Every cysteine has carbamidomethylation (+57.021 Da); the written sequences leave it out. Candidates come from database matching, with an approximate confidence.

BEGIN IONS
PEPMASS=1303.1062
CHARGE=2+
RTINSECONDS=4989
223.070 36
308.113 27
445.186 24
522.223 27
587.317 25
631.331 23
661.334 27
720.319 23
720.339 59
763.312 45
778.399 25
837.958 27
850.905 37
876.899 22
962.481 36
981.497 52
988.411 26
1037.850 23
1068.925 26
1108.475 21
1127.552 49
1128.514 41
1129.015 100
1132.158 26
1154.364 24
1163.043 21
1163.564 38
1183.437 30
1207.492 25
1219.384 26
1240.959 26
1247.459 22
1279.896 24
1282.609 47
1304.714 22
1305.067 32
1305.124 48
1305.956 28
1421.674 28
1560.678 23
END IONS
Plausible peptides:
1. VSYPLCFIFSSPVGCKPEQQMM, probability 0.70
Precursor neutral mass: 2604.198 Da
Explained peaks: [(1129.02, "y19²⁺ 13C"), (720.34, "b6"), (1127.55, "b9"), (763.31, "y6"), (1128.51, "y19²⁺"), (962.48, "b8-H2O"), (778.40, "PLCFIF internal"), (1108.48, "y9"), (1163.04, "b20²⁺")]

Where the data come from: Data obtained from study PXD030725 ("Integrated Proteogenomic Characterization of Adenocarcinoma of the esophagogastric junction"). The sample was sourced from Homo sapiens. Experimental condition: material: esophagogastric junction tissue. Cleaved with trypsin. These spectra were measured on autoflex.